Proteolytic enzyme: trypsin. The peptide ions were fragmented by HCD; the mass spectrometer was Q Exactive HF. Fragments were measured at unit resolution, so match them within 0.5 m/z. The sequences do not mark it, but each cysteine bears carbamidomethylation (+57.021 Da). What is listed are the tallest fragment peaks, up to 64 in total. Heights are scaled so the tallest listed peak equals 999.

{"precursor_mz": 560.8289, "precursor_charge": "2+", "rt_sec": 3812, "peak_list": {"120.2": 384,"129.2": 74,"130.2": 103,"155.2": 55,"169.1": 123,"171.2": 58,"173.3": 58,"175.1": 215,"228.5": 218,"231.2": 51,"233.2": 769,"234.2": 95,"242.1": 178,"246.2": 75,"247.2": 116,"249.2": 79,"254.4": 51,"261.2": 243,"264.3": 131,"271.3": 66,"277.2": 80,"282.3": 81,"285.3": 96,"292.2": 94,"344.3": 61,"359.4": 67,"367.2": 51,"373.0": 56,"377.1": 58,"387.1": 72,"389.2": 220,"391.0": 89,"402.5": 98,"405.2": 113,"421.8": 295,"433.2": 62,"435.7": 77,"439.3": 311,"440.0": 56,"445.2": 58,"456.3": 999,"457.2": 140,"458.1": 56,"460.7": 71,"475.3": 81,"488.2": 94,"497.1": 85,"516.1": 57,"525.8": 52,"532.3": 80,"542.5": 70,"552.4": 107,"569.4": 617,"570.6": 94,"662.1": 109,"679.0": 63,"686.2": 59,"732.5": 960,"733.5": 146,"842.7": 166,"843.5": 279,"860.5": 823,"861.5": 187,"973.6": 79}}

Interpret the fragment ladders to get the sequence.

The precursor appears at m/z 560.8289 with charge 2+; its neutral mass is 1119.643 Da.

y ions read from the C-terminal end; the starting point is water plus a proton (19.018):
y1 175.1: +156.1 = R
y3 359.4: +184.3 = possibly A + L/I, or P + S (order not shown)
y4 456.3: +96.9 = P
y5 569.4: +113.1 = L/I
y6 732.5: +163.1 = Y
y7 860.5: +128.0 = K/Q
y8 973.6: +113.1 = L/I
Interval from the last y ion to the full peptide (MH+): 147.1 = F

b ladder, starting at 1.007 for a proton, read from the N-terminus:
b2 261.2: +260.2 = possibly E + M, or F + L/I, or L/I + M(+15.99), or P + Y (order not shown)
b3 389.2: +128.0 = K/Q

Combined: FL(K/Q)YLP<gap 184.3>R. These steps give only the mass of each gap. L stands for leucine or isoleucine, which have the same mass.

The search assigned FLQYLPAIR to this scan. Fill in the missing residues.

184.3 = AI (calculated 184.121)
The whole peptide comes to 1119.644 Da, against 1119.643 measured.

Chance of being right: 0.99
Identified fragments:
y1 175.1
a2 233.2
b2 261.2
y5 2+ 285.3
y3 359.4
b3 389.2
y4-NH3 439.3
y4 456.3
y4 iso1 457.2
y5 569.4
y6 732.5
y6 iso1 733.5
y7-NH3 843.5
y7 860.5
y7 iso1 861.5
y8 973.6